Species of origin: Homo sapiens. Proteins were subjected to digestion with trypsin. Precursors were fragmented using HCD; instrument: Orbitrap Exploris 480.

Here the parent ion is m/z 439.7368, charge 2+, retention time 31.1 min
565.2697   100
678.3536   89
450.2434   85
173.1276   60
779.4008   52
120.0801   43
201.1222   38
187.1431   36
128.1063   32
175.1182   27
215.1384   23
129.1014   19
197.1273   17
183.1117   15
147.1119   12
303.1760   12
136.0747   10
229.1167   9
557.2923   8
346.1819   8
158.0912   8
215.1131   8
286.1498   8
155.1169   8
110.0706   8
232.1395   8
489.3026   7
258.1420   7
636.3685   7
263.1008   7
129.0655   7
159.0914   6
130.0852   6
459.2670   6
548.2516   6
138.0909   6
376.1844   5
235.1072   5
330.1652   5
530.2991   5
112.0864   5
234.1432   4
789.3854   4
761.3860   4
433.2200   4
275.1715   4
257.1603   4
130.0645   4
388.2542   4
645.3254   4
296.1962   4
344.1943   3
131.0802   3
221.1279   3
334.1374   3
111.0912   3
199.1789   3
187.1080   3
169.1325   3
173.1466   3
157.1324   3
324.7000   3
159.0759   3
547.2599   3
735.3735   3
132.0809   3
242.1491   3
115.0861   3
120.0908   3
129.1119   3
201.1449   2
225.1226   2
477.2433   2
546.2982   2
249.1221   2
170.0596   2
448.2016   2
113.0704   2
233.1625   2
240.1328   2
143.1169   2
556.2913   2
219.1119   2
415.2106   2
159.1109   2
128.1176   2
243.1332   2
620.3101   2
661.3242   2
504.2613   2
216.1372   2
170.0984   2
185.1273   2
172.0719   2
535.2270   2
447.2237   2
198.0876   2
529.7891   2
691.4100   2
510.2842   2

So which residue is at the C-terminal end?
Arginine, symbol R.

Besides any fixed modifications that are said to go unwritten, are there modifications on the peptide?
No reportable modification.

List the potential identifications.
VTIDFAGR - confident, 99%

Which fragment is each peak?
112.0864 = immonium R-NH3, 120.0801 = immonium F, 129.0655 = int(AG), 129.1119 = immonium R, 158.0912 = y1-NH3, 173.1276 = a2, 175.1182 = y1, 183.1117 = b2-H2O, 187.1431 = int(TI-CO), 197.1273 = int(TI-H2O), 201.1222 = b2, 215.1131 = y2-NH3, 215.1384 = int(TI), 219.1119 = int(FA), 229.1167 = int(ID), 232.1395 = y2, 235.1072 = int(DF-CO), 263.1008 = int(DF), 286.1498 = y3-NH3, 296.1962 = b3-H2O, 303.1760 = y3, 330.1652 = int(TID), 334.1374 = int(DFA), 376.1844 = int(IDF), 433.2200 = y4-NH3, 447.2237 = int(IDFA), 450.2434 = y4, 547.2599 = y5-H2O, 565.2697 = y5, 661.3242 = y6-NH3, 678.3536 = y6, 761.3860 = y7-H2O, 779.4008 = y7

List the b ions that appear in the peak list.
b2.

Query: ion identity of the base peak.
The signal at m/z 565.2697 corresponds to y5, namely the last 5 residues (DFAGR), charge 1+.